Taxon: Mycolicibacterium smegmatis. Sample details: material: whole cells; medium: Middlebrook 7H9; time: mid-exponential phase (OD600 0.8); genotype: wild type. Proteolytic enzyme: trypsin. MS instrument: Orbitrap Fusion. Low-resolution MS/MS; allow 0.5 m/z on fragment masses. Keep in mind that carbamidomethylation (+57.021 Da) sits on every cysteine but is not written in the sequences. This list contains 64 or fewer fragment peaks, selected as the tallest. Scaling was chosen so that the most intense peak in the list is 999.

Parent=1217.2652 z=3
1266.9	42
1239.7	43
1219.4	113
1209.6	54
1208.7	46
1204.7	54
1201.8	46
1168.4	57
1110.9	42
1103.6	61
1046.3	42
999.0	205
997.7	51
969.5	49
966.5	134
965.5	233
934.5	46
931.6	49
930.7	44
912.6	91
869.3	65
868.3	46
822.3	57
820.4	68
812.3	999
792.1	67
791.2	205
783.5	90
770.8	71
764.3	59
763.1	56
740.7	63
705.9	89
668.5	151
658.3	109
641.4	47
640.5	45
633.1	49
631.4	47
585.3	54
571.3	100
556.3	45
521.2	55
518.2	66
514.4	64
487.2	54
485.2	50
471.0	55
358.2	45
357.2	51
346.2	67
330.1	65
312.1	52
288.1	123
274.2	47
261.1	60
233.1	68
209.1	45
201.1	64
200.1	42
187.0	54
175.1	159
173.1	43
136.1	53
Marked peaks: 175.1: y1 | 288.1: y2 | 209.1: y3(2+) | 514.4: y4 | 585.3: y5 | 965.5: y9 | 812.3: y14(2+) | 999.0: y17(2+) | 571.3: b5 | 668.5: b6 | 969.5: b9 | 485.2: b9(2+) | 641.4: b12(2+) | 705.9: b13(2+) | 187.0: a2 | 136.1: immonium Y | 966.5: y9 M+1
Suggested sequence: DVTRVPVSDAQLEEDPYLPPYYHPGPEAPEIR
Reliability: 0.99
Runners-up: none close
PTMs: none
Share of listed intensity explained: 48%
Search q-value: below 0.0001
Source protein: Pyruvate dehydrogenase E1 component (aceE, A0R0B0)
Protein's organism: Mycolicibacterium smegmatis